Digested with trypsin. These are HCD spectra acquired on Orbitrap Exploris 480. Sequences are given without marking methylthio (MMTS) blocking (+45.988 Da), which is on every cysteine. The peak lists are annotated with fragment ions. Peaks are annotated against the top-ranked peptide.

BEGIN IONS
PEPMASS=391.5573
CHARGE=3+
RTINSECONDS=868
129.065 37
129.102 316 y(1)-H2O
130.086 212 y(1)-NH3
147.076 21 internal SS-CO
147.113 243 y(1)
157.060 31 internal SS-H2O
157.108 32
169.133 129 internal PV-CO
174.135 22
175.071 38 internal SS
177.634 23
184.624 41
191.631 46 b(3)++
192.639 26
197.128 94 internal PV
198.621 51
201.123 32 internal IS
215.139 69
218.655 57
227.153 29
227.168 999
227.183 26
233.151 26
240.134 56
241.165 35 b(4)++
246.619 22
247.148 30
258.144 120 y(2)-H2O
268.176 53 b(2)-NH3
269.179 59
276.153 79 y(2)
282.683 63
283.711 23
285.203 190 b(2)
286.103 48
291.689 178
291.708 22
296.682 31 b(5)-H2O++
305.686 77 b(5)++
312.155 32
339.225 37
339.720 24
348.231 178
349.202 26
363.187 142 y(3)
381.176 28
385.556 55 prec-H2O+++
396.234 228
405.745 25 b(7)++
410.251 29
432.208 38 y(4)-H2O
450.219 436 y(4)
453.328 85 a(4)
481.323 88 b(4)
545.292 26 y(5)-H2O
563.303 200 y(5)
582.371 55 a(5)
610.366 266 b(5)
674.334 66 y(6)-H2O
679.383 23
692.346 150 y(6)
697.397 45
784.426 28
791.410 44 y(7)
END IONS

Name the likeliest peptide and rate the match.
RKPVEISSEK, 99%

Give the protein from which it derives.
Clathrin/coatomer adaptor adaptin-like N-terminal domain-containing protein (Mp_4g10170, A0AAF6B8C6), residues 773 to 782; the same sequence is also encoded elsewhere (other genes: 1).

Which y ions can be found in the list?
y1, y2, y3, y4, y5, y6 and y7.

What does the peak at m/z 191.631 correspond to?
m/z: 191.631 | Ion: b(3)++ | Description: the first 3 residues (RKP), charge 2+

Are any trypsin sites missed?
Number missed: 1, directly after R1.